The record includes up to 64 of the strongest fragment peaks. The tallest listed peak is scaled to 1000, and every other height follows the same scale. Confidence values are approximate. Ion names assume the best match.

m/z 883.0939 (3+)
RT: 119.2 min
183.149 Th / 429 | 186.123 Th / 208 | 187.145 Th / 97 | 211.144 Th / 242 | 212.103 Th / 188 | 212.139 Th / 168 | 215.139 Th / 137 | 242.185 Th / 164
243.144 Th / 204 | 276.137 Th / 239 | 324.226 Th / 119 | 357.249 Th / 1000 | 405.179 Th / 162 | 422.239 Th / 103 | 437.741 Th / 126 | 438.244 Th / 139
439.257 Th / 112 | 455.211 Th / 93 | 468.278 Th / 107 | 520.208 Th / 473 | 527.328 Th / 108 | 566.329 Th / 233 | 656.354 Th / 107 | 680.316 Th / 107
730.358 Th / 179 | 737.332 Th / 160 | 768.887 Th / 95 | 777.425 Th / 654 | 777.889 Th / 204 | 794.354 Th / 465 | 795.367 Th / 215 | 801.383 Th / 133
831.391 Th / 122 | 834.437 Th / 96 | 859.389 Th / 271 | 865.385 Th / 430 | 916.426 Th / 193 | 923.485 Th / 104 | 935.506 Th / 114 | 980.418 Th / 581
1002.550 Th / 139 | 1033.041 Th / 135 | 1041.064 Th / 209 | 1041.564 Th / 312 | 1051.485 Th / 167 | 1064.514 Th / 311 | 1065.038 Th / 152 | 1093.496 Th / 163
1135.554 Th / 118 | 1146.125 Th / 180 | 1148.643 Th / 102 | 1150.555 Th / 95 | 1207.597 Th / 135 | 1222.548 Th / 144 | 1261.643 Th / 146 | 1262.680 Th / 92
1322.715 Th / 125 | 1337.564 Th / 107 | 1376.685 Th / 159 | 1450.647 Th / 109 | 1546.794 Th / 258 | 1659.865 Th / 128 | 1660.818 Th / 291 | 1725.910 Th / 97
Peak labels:
- int(GGP), 212.103
- b2-CH4SO, 212.139
- b2, 276.137
- int(PIL), 324.226
- b3, 405.179
- int(PILD), 439.257
- int(DPEL), 455.211
- int(PELK), 468.278
- b4, 520.208
- y6, 680.316
- y8-CH4SO, 730.358
- y7, 737.332
- b13-H2O^2+, 768.887
- b13^2+, 777.889
- y8, 794.354
- a7, 831.391
- b14^2+, 834.437
- b7, 859.389
- y9, 865.385
- b8-CH4SO, 923.485
- y10, 980.418
- y11, 1093.496
- y12, 1222.548
- y13, 1337.564
- y14, 1450.647
- y16, 1660.818
Top candidate: M(+15.99)KEDPELKPILDEIDAGGPSAM(+15.99)MK
Probability correct: 0.55
Lower-ranked matches: M(+15.99)KEDPELKPILDEIDAGGPSAMM(+15.99)K (confidence 0.45)
Precursor neutral mass: 2646.260 Da

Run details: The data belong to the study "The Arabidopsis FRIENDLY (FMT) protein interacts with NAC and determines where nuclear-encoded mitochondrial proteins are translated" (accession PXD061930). The analysed material came from Arabidopsis thaliana. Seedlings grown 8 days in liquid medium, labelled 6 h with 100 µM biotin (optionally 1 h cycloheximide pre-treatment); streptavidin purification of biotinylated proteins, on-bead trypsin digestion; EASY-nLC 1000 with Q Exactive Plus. The sample: material: seedlings; time: 8 days growth, 6 h biotin labelling; medium: liquid medium; extract: streptavidin-purified biotinylated proteins, on-bead trypsin digest. Proteolysis was carried out with trypsin. The peptides were measured on Q Exactive Plus.